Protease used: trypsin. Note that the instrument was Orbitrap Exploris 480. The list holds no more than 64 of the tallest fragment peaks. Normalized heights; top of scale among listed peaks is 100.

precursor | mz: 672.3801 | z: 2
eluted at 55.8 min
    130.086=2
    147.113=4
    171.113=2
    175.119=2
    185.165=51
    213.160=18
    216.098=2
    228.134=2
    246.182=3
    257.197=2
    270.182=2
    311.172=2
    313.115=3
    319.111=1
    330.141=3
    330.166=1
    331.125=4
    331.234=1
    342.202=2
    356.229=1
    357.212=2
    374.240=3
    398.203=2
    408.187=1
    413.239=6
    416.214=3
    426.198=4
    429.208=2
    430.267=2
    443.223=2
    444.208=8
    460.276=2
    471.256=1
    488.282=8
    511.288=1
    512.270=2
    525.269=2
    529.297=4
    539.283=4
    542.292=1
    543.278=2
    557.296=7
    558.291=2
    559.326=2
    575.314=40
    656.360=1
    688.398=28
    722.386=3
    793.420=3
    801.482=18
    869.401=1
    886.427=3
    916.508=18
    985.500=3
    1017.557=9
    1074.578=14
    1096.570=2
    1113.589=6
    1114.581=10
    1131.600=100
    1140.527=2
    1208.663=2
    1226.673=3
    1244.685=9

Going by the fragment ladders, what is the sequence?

A precursor at m/z 672.3801 with charge 2+ means a neutral mass of 1342.746 Da.

Series: y; read from: C-terminus; start: water plus a proton (19.018):
y1 147.113: +128.095 = K
y2 246.182: +99.069 = V
y3 374.240: +128.058 = Q
y4 488.282: +114.042 = N
y5 575.314: +87.032 = S
y6 688.398: +113.084 = L/I
y7 801.482: +113.084 = L/I
y8 916.508: +115.026 = D
y9 1017.557: +101.049 = T
y10 1074.578: +57.021 = G
y11 1131.600: +57.022 = G
y12 1244.685: +113.085 = L/I
Between the last y ion and the whole peptide (MH+): 99.07 = V

b series, read from the N-terminus, starting from a proton (1.007):
b2 213.160: +212.153 = a gap that fits L/I + V (order open)
b3 270.182: +57.022 = G
b 543.278: +273.096 = a gap that fits C(+57.02) + L/I, or S + W (order open)
b 656.360: +113.082 = L/I

The peptide assignment is VLGGTDLISNQVK, for which the calculated mass is 1342.746 Da. The masses do not tell L from I, so that choice is not read from the ladders.

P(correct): 0.99
Labelled peaks: 130.09 y(1)-NH3+, 147.11 y(1)+, 171.11 LG internal, 185.17 a(2)+, 213.16 b(2)+, 216.10 GGT internal, 228.13 QV internal, 246.18 y(2)+, 270.18 b(3)+, 330.14 SNQ internal, 330.17 TDL internal, 331.13 GGTD internal, 342.20 DLI internal, 356.23 y(3)-H2O+, 357.21 y(3)-NH3+, 374.24 y(3)+, 429.21 SNQV internal, 443.22 ISNQ internal, 471.26 y(4)-NH3+, 488.28 y(4)+, 525.27 b(6)-H2O+, 543.28 b(6)+, 558.29 y(5)-NH3+, 575.31 y(5)+, 656.36 b(7)+, 688.40 y(6)+, 801.48 y(7)+, 916.51 y(8)+, 1017.56 y(9)+, 1074.58 y(10)+, 1113.59 y(11)-H2O+, 1114.58 y(11)-NH3+, 1131.60 y(11)+, 1226.67 y(12)-H2O+, 1244.69 y(12)+